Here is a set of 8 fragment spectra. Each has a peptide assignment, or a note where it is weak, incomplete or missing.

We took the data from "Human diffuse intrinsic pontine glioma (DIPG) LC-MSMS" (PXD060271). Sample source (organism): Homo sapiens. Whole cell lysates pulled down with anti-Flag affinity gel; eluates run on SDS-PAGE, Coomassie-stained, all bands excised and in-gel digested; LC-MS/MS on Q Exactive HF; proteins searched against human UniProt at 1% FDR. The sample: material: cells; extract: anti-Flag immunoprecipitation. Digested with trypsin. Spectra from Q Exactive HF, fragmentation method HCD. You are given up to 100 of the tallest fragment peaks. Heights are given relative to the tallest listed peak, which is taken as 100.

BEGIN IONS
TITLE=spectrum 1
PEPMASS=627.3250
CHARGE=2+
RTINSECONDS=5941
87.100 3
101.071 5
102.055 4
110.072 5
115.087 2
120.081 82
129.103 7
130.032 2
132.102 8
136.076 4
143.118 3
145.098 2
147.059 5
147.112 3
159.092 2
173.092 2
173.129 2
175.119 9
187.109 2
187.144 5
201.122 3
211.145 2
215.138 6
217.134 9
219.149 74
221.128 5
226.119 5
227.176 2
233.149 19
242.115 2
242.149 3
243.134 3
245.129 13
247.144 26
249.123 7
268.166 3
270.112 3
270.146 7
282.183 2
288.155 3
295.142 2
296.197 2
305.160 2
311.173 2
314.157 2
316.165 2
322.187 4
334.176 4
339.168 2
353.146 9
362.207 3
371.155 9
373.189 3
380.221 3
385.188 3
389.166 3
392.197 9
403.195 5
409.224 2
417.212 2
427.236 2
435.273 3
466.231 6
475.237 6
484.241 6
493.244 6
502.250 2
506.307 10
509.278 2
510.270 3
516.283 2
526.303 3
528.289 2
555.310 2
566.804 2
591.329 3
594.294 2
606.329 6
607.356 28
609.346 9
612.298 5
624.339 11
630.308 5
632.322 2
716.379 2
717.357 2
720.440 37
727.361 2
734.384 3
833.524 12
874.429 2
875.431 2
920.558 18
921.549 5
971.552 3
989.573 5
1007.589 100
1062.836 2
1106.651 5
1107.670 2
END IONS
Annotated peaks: immonium F = 120.081, y2 = 233.149, y5 = 624.339, b4-H2O = 371.155, PFF internal = 392.197, y1 = 132.102, y2-H2O = 215.138, y5-H2O = 606.329, b5-H2O = 484.241, PFFT internal = 493.244, b6-H2O = 612.298, b6 = 630.308, immonium Q = 101.071, a1 = 102.055, y6-H2O = 734.384, b4 = 389.166, y3 = 380.221, QPF internal = 373.189, y3-H2O = 362.207, y4-H2O = 509.278, b7 = 727.361, b5 = 502.250, b8 = 874.429
Top candidate: ESATLQPFFTL (0.99)

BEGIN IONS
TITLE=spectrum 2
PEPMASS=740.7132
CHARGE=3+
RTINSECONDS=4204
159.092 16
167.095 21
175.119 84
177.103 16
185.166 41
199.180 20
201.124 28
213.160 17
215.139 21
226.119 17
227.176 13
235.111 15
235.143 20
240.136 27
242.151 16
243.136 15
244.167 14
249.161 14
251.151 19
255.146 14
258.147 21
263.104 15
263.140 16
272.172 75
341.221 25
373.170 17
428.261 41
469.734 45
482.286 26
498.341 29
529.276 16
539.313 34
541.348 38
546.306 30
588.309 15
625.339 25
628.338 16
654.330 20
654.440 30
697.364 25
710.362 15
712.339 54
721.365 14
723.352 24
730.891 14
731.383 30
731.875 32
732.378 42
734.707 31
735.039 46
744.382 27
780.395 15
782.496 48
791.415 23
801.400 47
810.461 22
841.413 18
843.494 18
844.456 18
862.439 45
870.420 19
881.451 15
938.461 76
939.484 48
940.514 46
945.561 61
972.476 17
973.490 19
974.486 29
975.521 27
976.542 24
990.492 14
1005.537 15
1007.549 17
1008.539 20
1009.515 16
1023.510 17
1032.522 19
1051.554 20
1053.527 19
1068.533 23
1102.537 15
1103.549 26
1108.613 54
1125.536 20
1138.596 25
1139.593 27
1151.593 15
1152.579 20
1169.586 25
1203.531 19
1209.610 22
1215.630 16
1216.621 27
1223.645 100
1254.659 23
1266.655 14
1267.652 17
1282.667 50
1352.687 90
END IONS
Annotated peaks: y1 = 175.119, y7 = 938.461, b11 = 1282.667, b8 = 939.484, y6 = 801.400, precursor-NH3+++ = 735.039, y14++ = 862.439, y7++ = 469.734, y4 = 539.313, precursor-H2O+++ = 734.707, b10 = 1169.586, b6 = 697.364, b9 = 1068.533, b7 = 810.461, y9 = 1152.579, y8 = 1051.554, y5 = 654.330, y17++ = 1032.522, b14++ = 841.413, b17++ = 1023.510, b12++ = 710.362
Top candidate: RPENSLLEETLHFDH[Carbamidomethyl]AVR (0.65) or RPENSLLEETLHFD[Carbamidomethyl]HAVR (0.05) or other (0.30)

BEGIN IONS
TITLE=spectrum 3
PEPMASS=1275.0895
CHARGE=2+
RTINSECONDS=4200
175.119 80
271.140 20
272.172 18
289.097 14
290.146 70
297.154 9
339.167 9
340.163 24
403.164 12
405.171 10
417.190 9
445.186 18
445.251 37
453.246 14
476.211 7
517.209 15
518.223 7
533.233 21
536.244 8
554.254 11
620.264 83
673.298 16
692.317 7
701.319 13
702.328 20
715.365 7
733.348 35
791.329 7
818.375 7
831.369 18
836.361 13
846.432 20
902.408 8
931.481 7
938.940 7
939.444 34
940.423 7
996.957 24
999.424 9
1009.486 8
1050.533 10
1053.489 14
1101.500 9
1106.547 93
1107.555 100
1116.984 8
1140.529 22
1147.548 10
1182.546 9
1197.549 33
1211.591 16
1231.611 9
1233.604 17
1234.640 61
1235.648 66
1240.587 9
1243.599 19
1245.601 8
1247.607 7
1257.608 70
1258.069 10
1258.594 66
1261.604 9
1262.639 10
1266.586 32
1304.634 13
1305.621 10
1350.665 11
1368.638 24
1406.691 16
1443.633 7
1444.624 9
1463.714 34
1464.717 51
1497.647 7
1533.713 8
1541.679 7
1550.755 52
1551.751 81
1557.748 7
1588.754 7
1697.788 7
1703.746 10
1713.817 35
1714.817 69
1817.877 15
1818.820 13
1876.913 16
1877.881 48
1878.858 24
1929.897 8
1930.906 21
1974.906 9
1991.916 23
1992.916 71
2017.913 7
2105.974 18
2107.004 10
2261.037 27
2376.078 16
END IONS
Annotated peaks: y10 isotope = 1107.555, y10 = 1106.547, y6 = 620.264, y15 isotope = 1551.751, y1 = 175.119, y2 = 290.146, y16 isotope = 1714.817, y11 isotope = 1235.648, y11 = 1234.640, y15 = 1550.755, y14 isotope = 1464.717, y7 = 733.348, y16 = 1713.817, y14 = 1463.714, y20-H2O = 2261.037, y18 = 1991.916, y5 = 533.233, y8 = 846.432, b3 = 271.140, b4 = 445.186, b6 = 673.298, y13 = 1406.691, NC[Propionamide]ID internal = 517.209, b7 = 836.361, C[Propionamide]ID internal = 403.164, b15 = 1703.746, y3 = 405.171, a4 = 417.190, b13 isotope = 1444.624, b8 = 999.424, y9 = 1009.486, b17 = 1929.897, y15-NH3 = 1533.713, y17++ = 938.940, y4 = 476.211, b13 = 1443.633
Top candidate: GVNC[Propionamide]IDYYSGGDKPYLISGADDR (0.90)

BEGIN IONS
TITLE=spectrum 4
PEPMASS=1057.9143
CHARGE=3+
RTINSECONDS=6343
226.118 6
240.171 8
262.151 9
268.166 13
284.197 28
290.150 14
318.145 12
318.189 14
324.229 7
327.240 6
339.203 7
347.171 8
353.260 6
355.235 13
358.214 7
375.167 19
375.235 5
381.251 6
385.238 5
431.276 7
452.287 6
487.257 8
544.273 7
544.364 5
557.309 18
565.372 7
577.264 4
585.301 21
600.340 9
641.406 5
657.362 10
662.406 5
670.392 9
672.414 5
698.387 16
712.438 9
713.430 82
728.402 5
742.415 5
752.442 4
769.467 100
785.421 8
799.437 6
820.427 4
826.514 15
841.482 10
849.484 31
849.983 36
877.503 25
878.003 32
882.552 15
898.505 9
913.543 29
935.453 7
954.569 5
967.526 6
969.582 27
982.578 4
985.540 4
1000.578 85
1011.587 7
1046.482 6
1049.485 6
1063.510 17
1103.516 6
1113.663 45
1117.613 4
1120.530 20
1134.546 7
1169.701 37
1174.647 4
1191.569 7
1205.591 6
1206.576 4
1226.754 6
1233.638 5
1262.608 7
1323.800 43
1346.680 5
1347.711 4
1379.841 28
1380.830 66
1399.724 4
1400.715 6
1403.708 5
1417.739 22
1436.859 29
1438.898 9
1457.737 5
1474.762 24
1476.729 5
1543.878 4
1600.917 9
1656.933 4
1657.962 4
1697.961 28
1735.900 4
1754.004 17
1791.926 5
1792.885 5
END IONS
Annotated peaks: y9 = 1000.578, y6 = 713.430, y13 = 1380.830, y10 = 1113.663, y12 = 1323.800, y16++ isotope = 849.983, y16++ = 849.484, y8 = 913.543, b3 = 284.197, y16 = 1697.961, b13 = 1474.762, PGYGPI internal = 585.301, PGYG internal = 375.167, y7 = 826.514, b4 = 355.235, GPI internal = 268.166, PGY internal = 318.145, PLFE[Carbamidomethyl]L internal = 657.362, y2 = 262.151, y15 = 1600.917, b8 = 898.505, b7 = 712.438, b9 = 1011.587, y3-NH3 = 358.214, b6 = 565.372, PII internal = 324.229, PLFE[Carbamidomethyl] internal = 544.273, LPQ internal = 339.203, GPII internal = 381.251, a4 = 327.240, y11 = 1226.754, PQ internal = 226.118, b5 = 452.287, y3 = 375.235, b13-NH3 = 1457.737, b12 = 1403.708, y12++ = 662.406, PLFE[Carbamidomethyl]LY internal = 820.427, y14 = 1543.878, b10 = 1174.647, y9-H2O = 982.578
Top candidate: LVAAPLFE[Carbamidomethyl]LYDNAPGYGPIISSLPQLLSR (0.60) or LVAAPLFELYD[Carbamidomethyl]NAPGYGPIISSLPQLLSR (0.10) or other (0.30)

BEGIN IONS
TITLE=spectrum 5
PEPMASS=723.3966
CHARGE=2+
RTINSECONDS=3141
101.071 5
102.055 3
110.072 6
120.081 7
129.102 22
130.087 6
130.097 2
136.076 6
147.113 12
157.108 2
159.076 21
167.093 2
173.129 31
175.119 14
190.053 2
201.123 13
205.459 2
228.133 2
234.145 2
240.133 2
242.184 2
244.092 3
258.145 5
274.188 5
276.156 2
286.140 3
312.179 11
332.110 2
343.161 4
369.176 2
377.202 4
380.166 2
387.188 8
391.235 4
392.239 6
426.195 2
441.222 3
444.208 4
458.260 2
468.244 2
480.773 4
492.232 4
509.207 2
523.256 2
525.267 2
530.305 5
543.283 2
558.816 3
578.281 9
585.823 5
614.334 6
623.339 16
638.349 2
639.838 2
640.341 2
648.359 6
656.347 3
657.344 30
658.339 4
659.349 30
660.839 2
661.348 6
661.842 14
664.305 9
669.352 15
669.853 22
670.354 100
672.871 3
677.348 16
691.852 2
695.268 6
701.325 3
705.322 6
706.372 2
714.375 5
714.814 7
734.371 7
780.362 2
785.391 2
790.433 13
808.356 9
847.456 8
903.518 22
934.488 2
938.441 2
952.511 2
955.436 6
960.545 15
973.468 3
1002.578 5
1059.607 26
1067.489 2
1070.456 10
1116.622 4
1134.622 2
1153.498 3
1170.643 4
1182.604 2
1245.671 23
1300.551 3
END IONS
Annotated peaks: a2 = 173.129, y9 = 1059.607, y10 = 1245.671, y7 = 903.518, y10++ = 623.339, y5 = 677.348, y1 = 175.119, b2 = 201.123, y6 = 790.433, y2 = 312.179, y4 = 578.281, b3 = 387.188, immonium H = 110.072, y10-H2O++ = 614.334, y8 = 1002.578, y9++ = 530.305, b4 = 444.208, VE[Carbamidomethyl]G internal = 343.161, y3 = 441.222, y11++ = 672.871, immonium E = 102.055, b5-H2O = 525.267, b6-H2O = 638.349, b10 = 1134.622, b5 = 543.283, b3-H2O = 369.176, y1-H2O = 157.108, b4-H2O = 426.195
Top candidate: TVE[Carbamidomethyl]GVLIVHEHR (0.75) or other (0.25)

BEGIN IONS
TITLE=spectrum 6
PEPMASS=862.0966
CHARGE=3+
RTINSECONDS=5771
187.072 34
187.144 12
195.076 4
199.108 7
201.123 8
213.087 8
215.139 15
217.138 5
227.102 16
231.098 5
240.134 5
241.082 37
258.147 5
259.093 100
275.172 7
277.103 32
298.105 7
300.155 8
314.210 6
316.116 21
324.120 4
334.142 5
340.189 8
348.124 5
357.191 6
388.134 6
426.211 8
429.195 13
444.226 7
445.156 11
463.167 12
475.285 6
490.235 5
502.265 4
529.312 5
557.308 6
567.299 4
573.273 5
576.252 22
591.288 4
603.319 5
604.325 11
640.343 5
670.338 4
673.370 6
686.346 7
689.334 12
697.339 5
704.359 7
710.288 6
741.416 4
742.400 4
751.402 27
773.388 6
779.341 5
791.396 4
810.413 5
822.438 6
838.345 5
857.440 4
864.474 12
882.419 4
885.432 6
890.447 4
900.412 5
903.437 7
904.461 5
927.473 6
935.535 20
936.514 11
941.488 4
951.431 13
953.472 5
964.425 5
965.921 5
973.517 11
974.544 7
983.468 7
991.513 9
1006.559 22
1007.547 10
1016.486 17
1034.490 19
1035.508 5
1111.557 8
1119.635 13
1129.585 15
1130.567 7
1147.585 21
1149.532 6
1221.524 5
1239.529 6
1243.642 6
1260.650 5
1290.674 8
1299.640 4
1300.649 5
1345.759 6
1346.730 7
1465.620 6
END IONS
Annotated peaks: y6 = 751.402, y9 = 1006.559, y8 = 935.535, b8 = 951.431, y10 = 1119.635, y7 = 864.474, y5 = 604.325, y2 = 275.172, b11 = 1239.529, y12 = 1345.759, b6 = 710.288, y4 = 475.285, y12++ = 673.370, b13 = 1465.620, b7 = 838.345, b11-H2O = 1221.524, b3 = 348.124, y2-NH3 = 258.147
Top candidate: MSEFQSQISSNPELAAIFESIQK (0.99)

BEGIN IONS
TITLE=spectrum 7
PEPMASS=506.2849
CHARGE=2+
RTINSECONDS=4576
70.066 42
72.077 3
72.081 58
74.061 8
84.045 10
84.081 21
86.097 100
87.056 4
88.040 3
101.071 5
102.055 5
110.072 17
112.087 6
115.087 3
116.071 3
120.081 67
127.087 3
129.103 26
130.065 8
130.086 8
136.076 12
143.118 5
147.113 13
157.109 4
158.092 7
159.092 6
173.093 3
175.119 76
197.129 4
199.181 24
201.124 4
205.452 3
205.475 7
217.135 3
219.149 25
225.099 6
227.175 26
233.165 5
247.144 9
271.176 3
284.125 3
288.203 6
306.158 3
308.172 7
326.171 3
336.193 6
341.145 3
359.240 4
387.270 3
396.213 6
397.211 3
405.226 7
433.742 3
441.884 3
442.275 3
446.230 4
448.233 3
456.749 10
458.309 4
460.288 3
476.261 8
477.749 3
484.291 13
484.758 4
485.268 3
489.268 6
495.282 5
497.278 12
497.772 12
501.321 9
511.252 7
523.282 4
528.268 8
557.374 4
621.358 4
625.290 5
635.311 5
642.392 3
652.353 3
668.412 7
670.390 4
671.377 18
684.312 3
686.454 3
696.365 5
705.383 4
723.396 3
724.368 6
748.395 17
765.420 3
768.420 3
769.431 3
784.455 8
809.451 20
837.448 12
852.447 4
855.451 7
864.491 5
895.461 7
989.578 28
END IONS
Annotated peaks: immonium L/I = 86.097, y1 = 175.119, immonium F = 120.081, immonium V = 72.081, a2 = 219.149, a7 = 809.451, y6-NH3 = 748.395, y4-NH3 = 484.291, precursor-H2O++ = 497.278, b7 = 837.448, precursor-NH3++ = 497.772, y7++ = 456.749, b2 = 247.144, y1-NH3 = 158.092, y7-NH3 = 895.461, b4 = 511.252, b6 = 724.368, y2 = 288.203, immonium R-NH3 = 112.087, a6 = 696.365, b5 = 625.290, y5-NH3 = 635.311, immonium N = 87.056, y1-H2O = 157.109, y6 = 765.420, y3 = 387.270, y7-NH3++ = 448.233, y2-NH3 = 271.176
Top candidate: VFLENVIR, carrying a sodium ion in place of a proton (+21.982 Da) at an undetermined site (0.90)

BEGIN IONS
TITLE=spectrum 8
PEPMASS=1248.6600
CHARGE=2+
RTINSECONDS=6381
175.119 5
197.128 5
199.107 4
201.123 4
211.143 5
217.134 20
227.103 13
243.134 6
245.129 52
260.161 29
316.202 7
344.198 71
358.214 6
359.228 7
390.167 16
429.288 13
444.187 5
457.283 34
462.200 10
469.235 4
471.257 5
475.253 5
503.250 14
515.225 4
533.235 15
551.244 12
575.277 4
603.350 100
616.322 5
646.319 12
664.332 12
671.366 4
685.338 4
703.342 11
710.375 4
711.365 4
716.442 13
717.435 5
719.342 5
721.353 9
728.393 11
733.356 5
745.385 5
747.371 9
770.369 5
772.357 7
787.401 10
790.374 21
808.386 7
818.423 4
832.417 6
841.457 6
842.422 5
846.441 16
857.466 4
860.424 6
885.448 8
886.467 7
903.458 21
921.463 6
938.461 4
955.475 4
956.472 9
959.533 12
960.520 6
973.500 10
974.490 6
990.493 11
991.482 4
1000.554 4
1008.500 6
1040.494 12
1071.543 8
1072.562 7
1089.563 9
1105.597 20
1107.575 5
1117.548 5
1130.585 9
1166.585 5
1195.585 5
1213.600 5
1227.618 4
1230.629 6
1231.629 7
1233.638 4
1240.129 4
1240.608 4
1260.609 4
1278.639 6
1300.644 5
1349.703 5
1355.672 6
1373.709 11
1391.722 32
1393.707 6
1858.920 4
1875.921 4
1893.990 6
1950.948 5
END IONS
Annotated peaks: y5 = 603.350, PFV internal = 344.198, LPFV internal = 457.283, b15 = 1391.722, y2 = 260.161, b9-H2O = 790.374, b10-H2O = 903.458, y9 = 1105.597, PEY internal = 390.167, b6-H2O = 533.235, LPEY internal = 503.250, y6 = 716.442, b7-H2O = 646.319, b7 = 664.332, b6 = 551.244, b8-H2O = 703.342, b11-H2O = 990.493, b15-H2O = 1373.709, b5-H2O = 462.200, b8 = 721.353, b12-H2O = 1089.563, PEYLPF internal = 747.371, y3 = 359.228, b9 = 808.386, b14 = 1278.639, b19 = 1893.990, LPF internal = 358.214, b10 = 921.463, b11 = 1008.500, y2-NH3 = 243.134, b12 = 1107.575, b19-H2O = 1875.921, precursor-NH3++ = 1240.129, b14-H2O = 1260.609
Top candidate: SAASYALGSISVGNLPEYLPFVLQ (0.99)